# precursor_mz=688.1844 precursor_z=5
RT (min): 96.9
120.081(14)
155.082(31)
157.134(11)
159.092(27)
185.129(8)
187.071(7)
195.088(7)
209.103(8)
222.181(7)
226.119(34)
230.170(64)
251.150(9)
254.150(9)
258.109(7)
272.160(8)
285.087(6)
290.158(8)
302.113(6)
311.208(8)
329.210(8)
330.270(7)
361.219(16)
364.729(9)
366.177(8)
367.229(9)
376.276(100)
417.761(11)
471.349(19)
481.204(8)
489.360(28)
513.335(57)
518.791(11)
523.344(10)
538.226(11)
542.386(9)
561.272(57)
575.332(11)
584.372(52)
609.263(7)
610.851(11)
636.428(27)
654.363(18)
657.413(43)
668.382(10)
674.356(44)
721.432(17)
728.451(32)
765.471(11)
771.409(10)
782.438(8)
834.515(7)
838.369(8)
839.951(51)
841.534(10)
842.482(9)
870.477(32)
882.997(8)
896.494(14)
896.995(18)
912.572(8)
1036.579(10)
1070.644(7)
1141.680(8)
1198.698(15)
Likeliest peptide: K[TMT6plex]IADALASAAGHLDDLPGALSALSDLHAHK[TMT6plex] (65%) or [TMT6plex]-KIADALASAAGHLDDLPGALSALSDLHAHK[TMT6plex] (35%)
Protein: Alpha-globin (Hbat1, A8DUV1) | Taxon: Mus musculus
Annotated peaks (top candidate): internal-PG (155.08), internal-IA-CO (157.13), internal-IA (185.13), internal-AD (187.07), internal-GH (195.09), internal-HA (209.10), internal-PGA (226.12), intact tag (230.17), internal-HL (251.15), internal-LAS-H2O (254.15), internal-ADA (258.11), internal-LAS (272.16), b4^2 (329.21), a1 (330.27), y4^2 (361.22), b5^2 (364.73), internal-HLD (366.18), y1 (376.28), y5^2 (417.76), b2 (471.35), internal-HLDD (481.20), y2 (513.34), y7^2 (518.79), b3 (542.39), y8^2 (575.33), y3 (584.37), y9^2 (610.85), y10^2 (654.36), b4 (657.41), b12^2 (668.38), y4 (721.43), b5 (728.45), b14^2 (782.44), y5 (834.52), b15^2 (839.95), b6 (841.53), b16^2 (896.49), b16^2 iso1 (897.00), b7 (912.57), y7 (1036.58), b9 (1070.64), b10 (1141.68), b11 (1198.70)

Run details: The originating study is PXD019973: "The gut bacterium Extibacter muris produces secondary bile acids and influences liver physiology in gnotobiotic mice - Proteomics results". Taxonomy: Mus musculus. Conditions of this sample: material: liver. The enzyme used for digestion was trypsin. Mass spectrometer: Q Exactive HF.